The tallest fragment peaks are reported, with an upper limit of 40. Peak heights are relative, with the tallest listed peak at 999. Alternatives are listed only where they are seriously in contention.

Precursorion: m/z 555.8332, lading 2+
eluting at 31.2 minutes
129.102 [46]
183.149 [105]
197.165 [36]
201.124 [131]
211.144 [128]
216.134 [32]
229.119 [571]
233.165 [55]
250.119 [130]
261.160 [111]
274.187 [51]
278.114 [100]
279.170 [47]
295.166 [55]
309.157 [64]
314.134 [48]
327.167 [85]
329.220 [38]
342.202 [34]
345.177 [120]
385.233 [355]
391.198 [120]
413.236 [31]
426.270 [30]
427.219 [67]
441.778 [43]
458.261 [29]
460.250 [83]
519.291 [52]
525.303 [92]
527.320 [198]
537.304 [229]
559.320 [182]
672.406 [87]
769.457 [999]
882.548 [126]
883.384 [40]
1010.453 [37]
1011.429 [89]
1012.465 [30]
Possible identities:
* VEIPLVGEVR | 99%
Mods: none
Molecular formula: C50H87N13O15
Intensity explained: 59%
Bond coverage: 6 of 9
Source protein: Pyruvate, phosphate dikinase (SAMN02745219_00017, A0A1M6A5N3)
Cleavage: one end was not made by the enzyme
Order not shown by the fragments: V1-E2, G7-E8, V9-R10
Annotation:
mz,ion
274.19,y2 +VR
460.25,y4 +GE
559.32,y5 +V
672.41,y6 +L
769.46,y7 +P
385.23,y7 2+
882.55,y8 +I
441.78,y8 2+
229.12,b2 +VE
342.20,b3 +I
201.12,a2
183.15,int IP-CO
211.14,int IP

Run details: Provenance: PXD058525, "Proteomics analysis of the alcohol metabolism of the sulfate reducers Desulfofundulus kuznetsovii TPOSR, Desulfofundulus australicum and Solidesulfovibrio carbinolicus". Sample details: organism: Desulfofundulus kuznetsovii; strain: TPOSR; material: cells; genotype: wild type; treatment: electron donor: butanol; dose: 5 mM; medium: sulfate basal medium with cobalt and vitamin B12; time: mid-exponential phase; setting: 55 °C. Enzyme: trypsin. Instrument: Orbitrap Exploris 480 (fragmentation by HCD).